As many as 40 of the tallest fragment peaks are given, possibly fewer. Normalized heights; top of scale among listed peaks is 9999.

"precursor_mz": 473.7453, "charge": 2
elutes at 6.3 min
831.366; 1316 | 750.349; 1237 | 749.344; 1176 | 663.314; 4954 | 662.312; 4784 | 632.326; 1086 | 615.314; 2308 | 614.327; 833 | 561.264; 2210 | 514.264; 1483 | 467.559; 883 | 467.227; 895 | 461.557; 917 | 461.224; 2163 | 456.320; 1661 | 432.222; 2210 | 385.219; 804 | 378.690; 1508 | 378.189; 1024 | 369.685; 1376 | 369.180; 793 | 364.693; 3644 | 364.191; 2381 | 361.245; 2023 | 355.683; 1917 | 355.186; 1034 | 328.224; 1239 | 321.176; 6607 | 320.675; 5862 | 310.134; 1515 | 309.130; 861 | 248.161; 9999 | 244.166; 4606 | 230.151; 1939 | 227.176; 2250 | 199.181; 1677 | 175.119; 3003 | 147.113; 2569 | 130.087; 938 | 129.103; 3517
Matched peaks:
  129.103 y1-H2O
  130.087 y1-NH3
  147.113 y1
  632.326 y5
Matches:
  DAKEENIK, 0.90
PTMs: none
Formula: C39H67N11O16
Precursor mass error: -0.7 ppm
Share of listed intensity explained: 9%
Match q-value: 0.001
Protein match: Tropomyosin 3 (tpm3, A0A2R8Q650)
Protein positions: 262-269
Organism: Danio rerio
Residues the ladder does not order: D1-K3, E4-I7

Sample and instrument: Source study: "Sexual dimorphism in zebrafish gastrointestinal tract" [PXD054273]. The sample was prepared from Danio rerio. Conditions of this sample: material: gastrointestinal tract. The digesting enzyme was trypsin. Instrument: Q Exactive HF (fragmentation by HCD).